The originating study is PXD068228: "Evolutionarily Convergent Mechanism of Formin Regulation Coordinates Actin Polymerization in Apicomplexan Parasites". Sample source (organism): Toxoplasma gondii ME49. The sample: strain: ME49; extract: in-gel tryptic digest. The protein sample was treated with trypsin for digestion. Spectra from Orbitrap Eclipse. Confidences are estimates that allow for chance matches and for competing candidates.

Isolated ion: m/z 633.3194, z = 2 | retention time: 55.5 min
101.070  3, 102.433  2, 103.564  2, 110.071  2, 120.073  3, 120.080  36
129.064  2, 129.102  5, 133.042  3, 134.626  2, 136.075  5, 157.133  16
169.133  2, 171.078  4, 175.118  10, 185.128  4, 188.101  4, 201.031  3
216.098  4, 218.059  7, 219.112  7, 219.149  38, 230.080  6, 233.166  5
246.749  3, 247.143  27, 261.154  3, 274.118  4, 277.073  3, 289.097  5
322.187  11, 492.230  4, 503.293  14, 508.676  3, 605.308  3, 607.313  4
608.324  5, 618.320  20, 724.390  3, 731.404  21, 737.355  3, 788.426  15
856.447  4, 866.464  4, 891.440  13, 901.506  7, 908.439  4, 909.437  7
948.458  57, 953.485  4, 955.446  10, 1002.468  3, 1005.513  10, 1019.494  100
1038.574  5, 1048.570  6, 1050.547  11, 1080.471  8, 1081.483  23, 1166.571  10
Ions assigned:
- 175.118: y1
- 503.293: y4
- 618.320: y5
- 731.404: y6
- 891.440: y7
- 948.458: y8
- 1019.494: y9
- 1166.571: y10
- 247.143: b2
- 1002.468: y9-NH3
- 219.149: a2
- 101.070: int(AG-CO)
- 129.064: int(AG)
- 188.101: int(NT-CO)
- 216.098: int(NT)
- 218.059: int(GC(+57.02))
- 219.112: int(FA)
- 289.097: int(AGC(+57.02))
- 120.080: F immonium
- 133.042: C(cam) immonium
Candidate: VFAGC(+57.02)LDNTIR, 99%
PTMs: carbamidomethylation on C5; Share of listed intensity explained: 63%; Cleavages seen: 8 of 10; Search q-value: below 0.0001; Measured neutral mass: 1264.624 Da